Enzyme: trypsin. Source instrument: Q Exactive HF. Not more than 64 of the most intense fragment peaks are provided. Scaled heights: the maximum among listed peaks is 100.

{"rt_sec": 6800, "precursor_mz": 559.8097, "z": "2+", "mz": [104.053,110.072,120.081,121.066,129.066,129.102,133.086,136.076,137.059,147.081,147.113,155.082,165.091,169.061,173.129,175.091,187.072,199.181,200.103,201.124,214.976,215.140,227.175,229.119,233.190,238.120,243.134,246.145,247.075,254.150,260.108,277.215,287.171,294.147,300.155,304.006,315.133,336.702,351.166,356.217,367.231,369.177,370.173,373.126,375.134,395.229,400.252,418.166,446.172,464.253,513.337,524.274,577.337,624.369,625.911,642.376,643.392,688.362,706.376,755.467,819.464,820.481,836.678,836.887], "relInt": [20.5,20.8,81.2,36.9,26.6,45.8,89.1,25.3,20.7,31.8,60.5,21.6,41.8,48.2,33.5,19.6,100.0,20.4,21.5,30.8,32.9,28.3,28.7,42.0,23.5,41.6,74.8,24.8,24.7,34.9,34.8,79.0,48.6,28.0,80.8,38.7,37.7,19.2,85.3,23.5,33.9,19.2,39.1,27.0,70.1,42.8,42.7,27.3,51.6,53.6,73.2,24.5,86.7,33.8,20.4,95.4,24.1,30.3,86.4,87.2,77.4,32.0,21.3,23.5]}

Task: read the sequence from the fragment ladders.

With m/z 559.8097 and charge 2+, the precursor has a neutral mass of 1117.605 Da.

For the y series, read from the C-terminus and start from water plus a proton (19.018):
y1 147.113: +128.095 = K
y2 294.147: +147.034 = M(+15.99)
y3 351.166: +57.019 = G
y4 464.253: +113.087 = L/I
y5 577.337: +113.084 = L/I
y6 706.376: +129.039 = E
y7 819.464: +113.088 = L/I
Remaining mass between the last y ion and MH+: 299.15 = possibly L/I + W

b series | from N-terminus | start H+ (1.007):
b 187.072: +186.065 = possibly W, or A + D, or E + G
b 300.155: +113.083 = L/I

Putting the steps together: {186.065}LLELLGM(ox)K. This is not a full sequence. L stands for leucine or isoleucine, which have the same mass.

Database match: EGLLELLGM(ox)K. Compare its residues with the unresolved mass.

EG accounts for the 186.065 gap (calc. 186.064).
Peptide mass: 1117.605 Da (calculated).

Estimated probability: 99%
Fragment annotation: 147.113 (y1); 294.147 (y2); 351.166 (y3); 464.253 (y4); 577.337 (y5); 706.376 (y6); 819.464 (y7); 187.072 (b2); 300.155 (b3); 129.102 (y1-H2O); 287.171 (y3-CH4SO); 400.252 (y4-CH4SO); 513.337 (y5-CH4SO); 642.376 (y6-CH4SO); 688.362 (y6-H2O); 755.467 (y7-CH4SO); 169.061 (b2-H2O); 395.229 (b4-H2O); 524.274 (b5-H2O); 356.217 (int(LLE)); 104.053 (immonium M)